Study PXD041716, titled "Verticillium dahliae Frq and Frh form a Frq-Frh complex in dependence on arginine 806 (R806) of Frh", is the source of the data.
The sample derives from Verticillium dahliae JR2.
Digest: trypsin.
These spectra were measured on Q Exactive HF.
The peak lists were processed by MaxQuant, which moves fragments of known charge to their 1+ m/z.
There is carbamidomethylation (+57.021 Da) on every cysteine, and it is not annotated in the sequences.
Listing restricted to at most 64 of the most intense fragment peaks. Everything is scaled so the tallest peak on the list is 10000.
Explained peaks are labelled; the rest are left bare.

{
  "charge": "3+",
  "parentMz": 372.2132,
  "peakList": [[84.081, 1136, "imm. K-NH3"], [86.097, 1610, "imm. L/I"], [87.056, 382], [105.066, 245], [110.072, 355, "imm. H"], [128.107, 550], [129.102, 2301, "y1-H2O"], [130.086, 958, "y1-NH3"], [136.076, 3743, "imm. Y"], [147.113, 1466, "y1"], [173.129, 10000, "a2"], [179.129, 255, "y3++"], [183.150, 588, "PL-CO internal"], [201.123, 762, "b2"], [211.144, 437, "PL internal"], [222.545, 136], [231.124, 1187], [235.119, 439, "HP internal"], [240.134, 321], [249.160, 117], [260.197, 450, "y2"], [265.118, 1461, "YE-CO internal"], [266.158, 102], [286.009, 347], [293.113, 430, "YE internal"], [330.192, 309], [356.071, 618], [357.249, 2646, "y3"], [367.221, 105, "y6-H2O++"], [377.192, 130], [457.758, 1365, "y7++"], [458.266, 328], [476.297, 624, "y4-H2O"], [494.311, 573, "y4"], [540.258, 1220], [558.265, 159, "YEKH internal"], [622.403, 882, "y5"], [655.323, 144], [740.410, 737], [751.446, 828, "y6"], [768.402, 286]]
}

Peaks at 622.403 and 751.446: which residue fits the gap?
Subtraction gives 129.043, which matches the residue mass of glutamate (E) (129.043).

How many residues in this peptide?
9 residues.

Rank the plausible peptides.
SIYEKHPLK, probability 99%

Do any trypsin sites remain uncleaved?
It contains 1, located after K5.

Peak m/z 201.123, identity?
That's b2 at m/z 201.123, in other words the first 2 residues (SI), charge 1+.

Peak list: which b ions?
b2.

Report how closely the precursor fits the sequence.
That is an error of -0.4 ppm, since the calculated m/z is 372.2134.